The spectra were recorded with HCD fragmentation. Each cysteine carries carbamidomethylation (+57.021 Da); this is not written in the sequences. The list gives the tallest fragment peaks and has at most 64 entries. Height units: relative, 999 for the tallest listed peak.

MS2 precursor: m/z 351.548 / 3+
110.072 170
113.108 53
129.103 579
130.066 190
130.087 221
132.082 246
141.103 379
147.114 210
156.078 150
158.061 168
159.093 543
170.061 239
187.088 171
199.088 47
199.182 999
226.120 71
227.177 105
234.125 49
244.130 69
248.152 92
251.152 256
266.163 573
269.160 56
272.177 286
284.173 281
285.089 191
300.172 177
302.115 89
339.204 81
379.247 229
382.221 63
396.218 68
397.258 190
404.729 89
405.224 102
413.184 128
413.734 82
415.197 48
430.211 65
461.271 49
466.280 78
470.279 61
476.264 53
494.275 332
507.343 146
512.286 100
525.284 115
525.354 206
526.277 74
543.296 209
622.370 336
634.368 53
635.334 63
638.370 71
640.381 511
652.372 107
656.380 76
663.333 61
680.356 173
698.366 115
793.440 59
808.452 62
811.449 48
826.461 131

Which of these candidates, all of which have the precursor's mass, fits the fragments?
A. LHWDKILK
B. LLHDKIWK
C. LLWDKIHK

Answer: C
Matched b and y ion counts: 5 for A, 5 for B and 10 for C.

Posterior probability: 99%
Fragment ions: 199.182 [a2]; 129.103 [y1-H2O]; 266.163 [y2-H2O]; 159.093 [imm(W)]; 640.381 [y5]; 622.370 [y5-H2O]; 494.275 [internal DKIH]; 272.177 [internal LW-CO]; 284.173 [y2]; 251.152 [internal IH]; 379.247 [y3-H2O]; 130.087 [y1-NH3]; 147.114 [y1]; 543.296 [internal LWDK]; 525.354 [y4]; 397.258 [y3]; 300.172 [internal LW]; 110.072 [imm(H)]; 507.343 [y4-H2O]; 826.461 [y6]; 227.177 [b2]; 405.224 [y6-NH3++]; 404.729 [y6-H2O++]; 302.115 [internal WD]; 413.734 [y6++]; 656.380 [b5]; 638.370 [b5-H2O]; 244.130 [internal DK]; 430.211 [internal WDK]; 808.452 [y6-H2O]; 470.279 [y7++]; 461.271 [y7-H2O++]; 415.197 [internal LWD]